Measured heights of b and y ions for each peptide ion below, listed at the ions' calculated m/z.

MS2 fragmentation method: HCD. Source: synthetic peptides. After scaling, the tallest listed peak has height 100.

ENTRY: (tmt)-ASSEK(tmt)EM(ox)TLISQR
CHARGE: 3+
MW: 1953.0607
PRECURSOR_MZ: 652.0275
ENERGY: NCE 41
175.119 ... 100% <y1+>
301.207 ... 40% <b1+>
303.178 ... 14% <y2+>
388.239 ... 19% <b2+>
390.210 ... 25% <y3+>
475.271 ... 18% <b3+>
481.290 ... 30% <b5++>
503.294 ... 26% <y4+>
545.811 ... 52% <b6++>
604.314 ... 29% <b4+>
616.378 ... 84% <y5+>
619.329 ... 8% <b7++>
669.852 ... 14% <b8++>
717.425 ... 27% <y6+>
726.394 ... 14% <b9++>
826.453 ... 3% <b11++>
827.438 ... 1% <y12++>
890.482 ... 3% <b12++>

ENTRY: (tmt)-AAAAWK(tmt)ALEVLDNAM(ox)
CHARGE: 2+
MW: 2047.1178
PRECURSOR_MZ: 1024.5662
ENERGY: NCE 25
166.053 ... 6% <y1+>
237.090 ... 8% <y2+>
301.207 ... 8% <b1+>
351.133 ... 8% <y3+>
372.244 ... 7% <b2+>
443.282 ... 7% <b3+>
466.160 ... 11% <y4+>
514.319 ... 11% <b4+>
564.850 ... 5% <b7++>
579.244 ... 16% <y5+>
621.392 ... 10% <b8++>
678.313 ... 8% <y6+>
685.913 ... 22% <b9++>
700.398 ... 7% <b5+>
735.448 ... 36% <b10++>
791.990 ... 42% <b11++>
807.355 ... 6% <y7+>
849.503 ... 100% <b12++>
874.466 ... 1% <y14++>
906.525 ... 45% <b13++>
920.439 ... 2% <y8+>
942.043 ... 98% <b14++>
991.477 ... 4% <y9+>
1057.656 ... 7% <b6+>
1128.693 ... 5% <b7+>
1241.777 ... 6% <b8+>
1348.734 ... 2% <y10+>
1370.820 ... 5% <b9+>
1469.888 ... 5% <b10+>
1582.972 ... 2% <b11+>
1697.999 ... 1% <b12+>

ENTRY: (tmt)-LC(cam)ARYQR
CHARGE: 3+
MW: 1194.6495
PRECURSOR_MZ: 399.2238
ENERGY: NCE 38
175.119 ... 100% <y1+>
303.178 ... 16% <y2+>
343.254 ... 24% <b1+>
365.715 ... 24% <b4++>
427.208 ... 11% <y6++>
447.247 ... 6% <b5++>
466.241 ... 22% <y3+>
503.285 ... 23% <b2+>
511.276 ... 17% <b6++>
574.322 ... 4% <b3+>

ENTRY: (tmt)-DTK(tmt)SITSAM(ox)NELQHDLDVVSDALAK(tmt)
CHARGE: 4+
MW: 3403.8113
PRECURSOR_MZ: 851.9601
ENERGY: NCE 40
345.197 ... 15% <b1+>
376.276 ... 98% <y1+>
402.255 ... 12% <b3++>
445.771 ... 10% <b4++>
447.313 ... 86% <y2+>
502.313 ... 29% <b5++>
552.837 ... 21% <b6++>
560.397 ... 44% <y3+>
596.353 ... 25% <b7++>
631.434 ... 59% <y4+>
631.871 ... 46% <b8++>
677.691 ... 10% <b14+++>
705.389 ... 30% <b9++>
716.033 ... 45% <b15+++>
746.461 ... 30% <y5+>
756.417 ... 7% <y12++>
762.411 ... 31% <b10++>
792.070 ... 55% <b17+++>
826.932 ... 53% <b11++>
833.493 ... 100% <y6+>
883.474 ... 27% <b12++>
932.561 ... 61% <y7+>
947.503 ... 32% <b13++>
1031.630 ... 22% <y8+>
1146.657 ... 21% <y9+>
1259.741 ... 13% <y10+>
1374.768 ... 11% <y11+>

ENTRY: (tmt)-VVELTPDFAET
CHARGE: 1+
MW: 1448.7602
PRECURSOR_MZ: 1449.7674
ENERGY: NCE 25
329.239 ... 9% <b1+>
428.307 ... 11% <b2+>
557.350 ... 21% <b3+>
670.434 ... 35% <b4+>
679.293 ... 11% <y6+>
771.481 ... 100% <b5+>
780.341 ... 4% <y7+>
983.561 ... 21% <b7+>
1121.536 ... 1% <y10+>
1130.630 ... 10% <b8+>
1201.667 ... 10% <b9+>
1330.709 ... 14% <b10+>

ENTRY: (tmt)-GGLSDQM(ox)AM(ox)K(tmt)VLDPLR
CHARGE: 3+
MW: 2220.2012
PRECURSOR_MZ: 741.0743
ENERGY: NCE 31
175.119 ... 12% <y1+>
385.256 ... 100% <y3+>
659.356 ... 14% <b5+>
781.933 ... 4% <y11++>
787.415 ... 2% <b6+>
861.470 ... 2% <b12++>
918.984 ... 43% <b13++>
1024.052 ... 2% <b15++>

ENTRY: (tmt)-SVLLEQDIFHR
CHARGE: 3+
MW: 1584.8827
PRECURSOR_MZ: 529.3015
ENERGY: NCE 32
156.593 ... 2% <y2++>
175.119 ... 13% <y1+>
230.127 ... 1% <y3++>
286.669 ... 3% <y4++>
312.178 ... 9% <y2+>
317.202 ... 3% <b1+>
344.182 ... 1% <y5++>
408.212 ... 3% <y6++>
416.271 ... 30% <b2+>
459.246 ... 36% <y3+>
472.733 ... 2% <y7++>
529.355 ... 100% <b3+>
572.330 ... 26% <y4+>
642.439 ... 65% <b4+>
687.357 ... 44% <y5+>
771.481 ... 33% <b5+>
815.416 ... 36% <y6+>
899.540 ... 2% <b6+>
944.458 ... 22% <y7+>
1014.567 ... 18% <b7+>
1057.542 ... 3% <y8+>
1127.651 ... 2% <b8+>
1274.719 ... 1% <b9+>

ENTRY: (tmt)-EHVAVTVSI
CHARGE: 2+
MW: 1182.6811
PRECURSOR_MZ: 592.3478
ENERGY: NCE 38
110.071 ... 2% <imm H>
132.102 ... 6% <y1+>
219.134 ... 25% <y2+>
318.202 ... 1% <y3+>
333.692 ... 100% <b4++>
359.213 ... 6% <b1+>
383.226 ... 27% <b5++>
433.750 ... 18% <b6++>
483.285 ... 2% <b7++>
496.272 ... 45% <b2+>
526.801 ... 2% <b8++>
595.340 ... 28% <b3+>
666.377 ... 43% <b4+>
765.446 ... 16% <b5+>
866.493 ... 8% <b6+>